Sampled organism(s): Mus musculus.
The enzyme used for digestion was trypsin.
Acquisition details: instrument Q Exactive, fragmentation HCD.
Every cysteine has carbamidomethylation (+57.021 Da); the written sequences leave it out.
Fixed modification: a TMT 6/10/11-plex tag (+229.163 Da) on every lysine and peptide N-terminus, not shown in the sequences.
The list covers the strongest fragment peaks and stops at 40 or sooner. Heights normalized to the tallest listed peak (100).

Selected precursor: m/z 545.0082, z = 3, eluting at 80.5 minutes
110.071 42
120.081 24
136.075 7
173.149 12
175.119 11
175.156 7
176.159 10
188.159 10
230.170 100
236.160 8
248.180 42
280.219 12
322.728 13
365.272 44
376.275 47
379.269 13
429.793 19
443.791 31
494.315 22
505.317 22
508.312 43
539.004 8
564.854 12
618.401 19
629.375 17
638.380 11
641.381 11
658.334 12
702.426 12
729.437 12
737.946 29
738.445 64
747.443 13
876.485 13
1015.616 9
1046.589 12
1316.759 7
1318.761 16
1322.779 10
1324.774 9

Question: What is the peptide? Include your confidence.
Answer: KGIEELEK
How sure: very high, 99%

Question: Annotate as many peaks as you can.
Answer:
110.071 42 unassigned
120.081 24 unassigned
136.075 7 unassigned
173.149 12 unassigned
175.119 11 unassigned
175.156 7 unassigned
176.159 10 unassigned
188.159 10 unassigned
230.170 100 whole tag
236.160 8 unassigned
248.180 42 unassigned
280.219 12 unassigned
322.728 13 b2²⁺
365.272 44 unassigned
376.275 47 y1
379.269 13 b3²⁺
429.793 19 unassigned
443.791 31 b4²⁺
494.315 22 unassigned
505.317 22 y2
508.312 43 b5²⁺
539.004 8 prec-H2O³⁺
564.854 12 b6²⁺
618.401 19 y3
629.375 17 b7²⁺
638.380 11 unassigned
641.381 11 unassigned
658.334 12 unassigned
702.426 12 unassigned
729.437 12 y4-H2O
737.946 29 unassigned
738.445 64 unassigned
747.443 13 y4
876.485 13 y5
1015.616 9 b5
1046.589 12 y7
1316.759 7 unassigned
1318.761 16 unassigned
1322.779 10 unassigned
1324.774 9 unassigned

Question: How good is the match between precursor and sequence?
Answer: The theoretical m/z is 545.0095, which gives an error of -2.4 ppm.

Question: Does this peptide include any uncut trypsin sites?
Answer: Yes; the enzyme missed 1, after K1.

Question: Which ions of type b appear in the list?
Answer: b2, b3, b4, b5, b6 and b7.